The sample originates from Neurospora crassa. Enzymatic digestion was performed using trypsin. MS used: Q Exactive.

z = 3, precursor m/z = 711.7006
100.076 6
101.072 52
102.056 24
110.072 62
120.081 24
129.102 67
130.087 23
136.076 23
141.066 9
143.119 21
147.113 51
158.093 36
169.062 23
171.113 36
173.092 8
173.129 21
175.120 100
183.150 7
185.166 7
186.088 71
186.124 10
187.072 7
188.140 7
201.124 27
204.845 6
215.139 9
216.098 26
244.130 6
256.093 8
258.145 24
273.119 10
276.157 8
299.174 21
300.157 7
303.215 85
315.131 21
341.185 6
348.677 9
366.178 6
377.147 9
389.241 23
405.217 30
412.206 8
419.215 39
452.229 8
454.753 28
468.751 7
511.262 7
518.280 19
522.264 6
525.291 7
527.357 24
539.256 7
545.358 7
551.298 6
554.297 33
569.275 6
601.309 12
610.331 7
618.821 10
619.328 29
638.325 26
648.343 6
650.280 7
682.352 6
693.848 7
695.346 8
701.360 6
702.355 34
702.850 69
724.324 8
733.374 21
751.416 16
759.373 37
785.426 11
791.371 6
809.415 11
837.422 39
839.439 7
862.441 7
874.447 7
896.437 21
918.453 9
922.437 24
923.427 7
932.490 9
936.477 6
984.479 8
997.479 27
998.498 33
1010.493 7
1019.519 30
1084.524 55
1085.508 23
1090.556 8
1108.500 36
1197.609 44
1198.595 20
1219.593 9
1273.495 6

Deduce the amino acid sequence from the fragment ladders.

With a charge of 3+, the precursor at m/z 711.7006 amounts to 2132.080 Da as a neutral molecule.

Here is the y series, read from the C-terminus and starting from water plus a proton (19.018):
y1 147.113: +128.095 = K
y2 276.157: +129.044 = E
y3 389.241: +113.084 = L/I
y4 518.280: +129.039 = E
y5 619.328: +101.048 = T
y6 733.374: +114.046 = N
y7 896.437: +163.063 = Y
y8 997.479: +101.042 = T
y9 1084.524: +87.045 = S
y10 1197.609: +113.085 = L/I
The whole peptide (MH+) lies 935.48 above the last y ion, matching a stretch of undetermined residues

b series (read from the N-terminus; start 1.007, a proton):
b2 171.113: +170.106 = a gap that could be A + V, or G + L/I
b3 299.174: +128.061 = Q
b 837.422: +538.248 = a stretch of undetermined residues
b 936.477: +99.055 = V

Sequence with mass gaps: [170.106 Da]Q[538.248 Da]VLSTYNTELEK. Read L as L or I.

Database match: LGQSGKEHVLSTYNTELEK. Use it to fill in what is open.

170.106 Da is LG, whose residues add up to 170.106.
538.248 Da is SGKEH, whose residues add up to 538.250.
Calculated mass 2132.075 Da; observed 2132.080 Da.

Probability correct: 99%
Ion assignments: [(101.072, "Imm-Q"), (102.056, "Imm-E"), (110.072, "Imm-H"), (129.102, "y1-H2O"), (130.087, "y1-NH3"), (136.076, "Imm-Y"), (143.119, "a2"), (147.113, "y1"), (171.113, "b2"), (258.145, "y2-H2O"), (273.119, "internal GQS"), (276.157, "y2"), (299.174, "b3"), (366.178, "internal EHV"), (389.241, "y3"), (419.215, "b8 2+"), (452.229, "internal GKEH"), (468.751, "b9 2+"), (518.280, "y4"), (525.291, "b10 2+"), (554.297, "b6-NH3"), (601.309, "y5-H2O"), (610.331, "b12-H2O 2+"), (619.328, "y5"), (682.352, "b7-H2O"), (733.374, "y6"), (837.422, "b8"), (874.447, "y15 2+"), (896.437, "y7"), (936.477, "b9"), (997.479, "y8"), (1010.493, "y18 2+"), (1084.524, "y9"), (1197.609, "y10")]